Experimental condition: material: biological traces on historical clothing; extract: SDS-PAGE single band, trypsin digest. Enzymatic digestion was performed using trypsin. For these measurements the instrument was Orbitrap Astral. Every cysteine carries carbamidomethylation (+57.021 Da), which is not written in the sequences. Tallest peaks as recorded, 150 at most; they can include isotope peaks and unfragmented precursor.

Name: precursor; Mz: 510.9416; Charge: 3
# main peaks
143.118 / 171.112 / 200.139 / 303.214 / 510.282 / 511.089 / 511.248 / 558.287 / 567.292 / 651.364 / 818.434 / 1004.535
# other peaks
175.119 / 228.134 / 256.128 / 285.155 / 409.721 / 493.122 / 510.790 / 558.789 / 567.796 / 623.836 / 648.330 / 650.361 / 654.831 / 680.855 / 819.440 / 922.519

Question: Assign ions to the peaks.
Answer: 143.118 a2, 171.112 b2, 175.119 y1, 200.139 internal-LN-CO, 228.134 internal-LN, 285.155 b3, 303.214 y2, 409.721 y7++, 558.287 y10-H2O++, 558.789 y10-H2O++ isotope, 567.292 y10++, 567.796 y10++ isotope, 623.836 y11++, 648.330 y5, 680.855 y12++, 818.434 y7, 819.440 y7 isotope, 1004.535 y9

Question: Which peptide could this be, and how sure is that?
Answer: GLNLESVGLETDKR [very strong]

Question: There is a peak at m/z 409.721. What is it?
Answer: You are looking at y7++ at m/z 409.721, which corresponds to the last 7 residues (GLETDKR), charge 2+.

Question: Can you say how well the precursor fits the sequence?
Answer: The calculated value is m/z 510.9423, and the resulting error is -1.3 ppm.

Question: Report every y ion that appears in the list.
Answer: y1, y2, y5, y7, y9, y10, y11 and y12.

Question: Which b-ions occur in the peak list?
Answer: b2 and b3.